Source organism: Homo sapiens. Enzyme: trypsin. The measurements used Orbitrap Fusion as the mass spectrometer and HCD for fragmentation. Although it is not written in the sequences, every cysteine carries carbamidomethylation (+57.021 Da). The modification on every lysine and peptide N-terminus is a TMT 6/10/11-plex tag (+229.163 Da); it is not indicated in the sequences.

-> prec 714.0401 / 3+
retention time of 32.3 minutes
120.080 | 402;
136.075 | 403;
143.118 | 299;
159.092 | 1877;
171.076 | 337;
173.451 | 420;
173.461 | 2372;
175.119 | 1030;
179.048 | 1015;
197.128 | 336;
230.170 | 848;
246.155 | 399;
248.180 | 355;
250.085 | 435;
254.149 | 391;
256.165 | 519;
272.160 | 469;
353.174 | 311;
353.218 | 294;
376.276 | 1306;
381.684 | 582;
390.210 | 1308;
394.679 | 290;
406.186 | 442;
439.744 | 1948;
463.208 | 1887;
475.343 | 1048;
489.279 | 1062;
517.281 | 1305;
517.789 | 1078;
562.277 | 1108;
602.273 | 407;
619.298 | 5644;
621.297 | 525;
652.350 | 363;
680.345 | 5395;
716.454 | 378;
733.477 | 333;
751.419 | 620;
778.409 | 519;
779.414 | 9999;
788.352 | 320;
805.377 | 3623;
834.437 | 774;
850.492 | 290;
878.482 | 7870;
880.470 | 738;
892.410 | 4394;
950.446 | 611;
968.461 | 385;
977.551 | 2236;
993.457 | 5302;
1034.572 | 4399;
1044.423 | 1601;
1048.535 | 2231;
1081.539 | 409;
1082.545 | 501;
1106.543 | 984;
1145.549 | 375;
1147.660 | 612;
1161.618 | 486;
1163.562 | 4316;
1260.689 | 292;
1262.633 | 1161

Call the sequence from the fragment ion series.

Neutral precursor mass: 2139.098 Da, from m/z 714.0401 at charge 3+.

The y-ion series, read from the C-terminus, with a start of 19.018 (water plus a proton):
y1 175.119: +156.101 = R
y2 246.155: +71.036 = A
y3 406.186: +160.031 = C(+57.02)
y4 463.208: +57.022 = G
y5 562.277: +99.069 = V
y6 619.298: +57.021 = G
y7 805.377: +186.079 = W
y8 892.410: +87.033 = S
y9 993.457: +101.047 = T
y10 1106.543: +113.086 = L/I
y11 1163.562: +57.019 = G
y12 1262.633: +99.071 = V
Remaining mass between the last y ion and MH+: 877.47 = an unread stretch

Starting from a proton (1.007), the b series reads from the N-terminus:
b ion 517.281: +516.274 = perhaps T + W, after taking off the terminal +229.16 (order unknown)
b ion 680.345: +163.064 = Y
b ion 779.414: +99.069 = V
b ion 878.482: +99.068 = V
b ion 977.551: +99.069 = V
b ion 1034.572: +57.021 = G
b ion 1147.660: +113.088 = L/I

Sequence with mass gaps: [516.274 Da]YVVVGLTSWGVGCAR. Any L could be I.

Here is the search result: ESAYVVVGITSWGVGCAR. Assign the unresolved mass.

516.274 = (tmt)-ESA (calculated 516.275)
Whole peptide: calculated 2139.099 Da, measured 2139.098.

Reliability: 99%
What each peak is: 136.075 [imm. Y], 159.092 [imm. W], 175.119 [y_1], 230.170 [tag ion], 246.155 [y_2], 254.149 [int. GIT-18], 256.165 [int. VVG], 272.160 [int. GIT], 394.679 [y_7-17^2], 406.186 [y_3], 463.208 [y_4], 517.281 [b_3], 562.277 [y_5], 602.273 [y_6-17], 619.298 [y_6], 652.350 [a_4], 680.345 [b_4], 751.419 [a_5], 779.414 [b_5], 788.352 [y_7-17], 805.377 [y_7], 850.492 [a_6], 878.482 [b_6], 892.410 [y_8], 977.551 [b_7], 993.457 [y_9], 1034.572 [b_8], 1106.543 [y_10], 1145.549 [y_11-18], 1147.660 [b_9], 1163.562 [y_11], 1262.633 [y_12]